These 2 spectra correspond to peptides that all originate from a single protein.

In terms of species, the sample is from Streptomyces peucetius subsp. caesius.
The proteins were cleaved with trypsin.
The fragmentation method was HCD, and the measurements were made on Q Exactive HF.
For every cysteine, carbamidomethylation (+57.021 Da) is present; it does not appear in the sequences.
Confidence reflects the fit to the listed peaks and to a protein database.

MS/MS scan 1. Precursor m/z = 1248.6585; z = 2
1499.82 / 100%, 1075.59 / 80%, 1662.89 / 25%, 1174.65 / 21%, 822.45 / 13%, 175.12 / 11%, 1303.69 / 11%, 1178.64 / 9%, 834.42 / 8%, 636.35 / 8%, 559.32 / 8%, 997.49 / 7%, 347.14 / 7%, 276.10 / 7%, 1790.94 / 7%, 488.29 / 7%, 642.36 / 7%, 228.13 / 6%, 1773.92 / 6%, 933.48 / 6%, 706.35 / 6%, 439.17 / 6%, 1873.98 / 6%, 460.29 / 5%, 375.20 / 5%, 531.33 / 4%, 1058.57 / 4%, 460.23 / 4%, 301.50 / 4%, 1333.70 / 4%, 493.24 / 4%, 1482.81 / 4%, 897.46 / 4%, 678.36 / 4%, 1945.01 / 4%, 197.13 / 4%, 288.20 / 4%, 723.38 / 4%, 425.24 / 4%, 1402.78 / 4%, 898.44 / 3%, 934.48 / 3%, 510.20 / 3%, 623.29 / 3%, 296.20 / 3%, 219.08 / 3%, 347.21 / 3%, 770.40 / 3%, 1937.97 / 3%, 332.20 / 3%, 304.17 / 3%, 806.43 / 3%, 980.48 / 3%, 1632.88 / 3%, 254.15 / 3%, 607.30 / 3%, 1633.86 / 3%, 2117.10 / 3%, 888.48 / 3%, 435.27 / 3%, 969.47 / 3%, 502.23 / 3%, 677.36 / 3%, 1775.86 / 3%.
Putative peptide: AGVFLAM(ox)QYPVEVPGVSVSNFLR (prob. 99%)
Interpreted peaks: y1 175.12, y2 288.20, y3 435.27, y5 636.35, y7 822.45, y10 1075.59, y11 1174.65, y12 1303.69, y13 1402.78, y14 1499.82, y15 1662.89, y16 1790.94, y17 1937.97, b3 228.13, b4 375.20, b5 488.29, b6 559.32, b7 706.35, b8 834.42, b9 997.49, y10-17 1058.57, y14-17 1482.81, y16-17 1773.92, y17-64 1873.98, y18-64 1945.01, b7-64 642.36, b9-64 933.48, a4 347.21, a5 460.29, a6 531.33, a7 678.36, internal PV 197.13, internal AM(ox) 219.08, internal VPG 254.15, internal M(ox)Q 276.10, internal GVF 304.17, internal FLA 332.20, internal AM(ox)Q 347.14, internal PVEV 425.24, internal LAM(ox)Q 460.23, internal AM(ox)QY 510.20

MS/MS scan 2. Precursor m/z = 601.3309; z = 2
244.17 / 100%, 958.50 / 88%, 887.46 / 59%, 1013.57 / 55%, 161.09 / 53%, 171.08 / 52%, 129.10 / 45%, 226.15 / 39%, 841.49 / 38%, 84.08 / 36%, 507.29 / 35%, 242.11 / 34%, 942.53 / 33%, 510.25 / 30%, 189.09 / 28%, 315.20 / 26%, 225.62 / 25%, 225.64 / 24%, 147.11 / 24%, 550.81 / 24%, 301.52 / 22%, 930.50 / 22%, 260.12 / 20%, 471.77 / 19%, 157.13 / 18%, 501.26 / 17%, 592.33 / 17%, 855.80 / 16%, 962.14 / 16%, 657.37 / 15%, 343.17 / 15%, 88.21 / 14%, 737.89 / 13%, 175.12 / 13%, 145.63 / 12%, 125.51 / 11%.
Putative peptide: TSATAIRGEAPK (prob. 99%)
Interpreted peaks: y1 147.11, y2 244.17, y3 315.20, y5 501.26, y6 657.37, y8 841.49, y9 942.53, y9^2+ 471.77, y10 1013.57, y10^2+ 507.29, y11^2+ 550.81, b2 189.09, b3 260.12, b9 887.46, b10 958.50, y1-18 129.10, y2-18 226.15, b2-18 171.08, b3-18 242.11, b4-18 343.17, a2 161.09, a10 930.50, parent-18^2+ 592.33, immonium K-17 84.08

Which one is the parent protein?
Fe-S cluster assembly ATPase SufC (sufC, A0ABY6I3L4).

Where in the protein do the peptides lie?
AGVFLAMQYPVEVPGVSVSNFLR (84-106), TSATAIRGEAPK (107-118).

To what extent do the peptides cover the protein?
That is 35 of 254 residues, so 14%.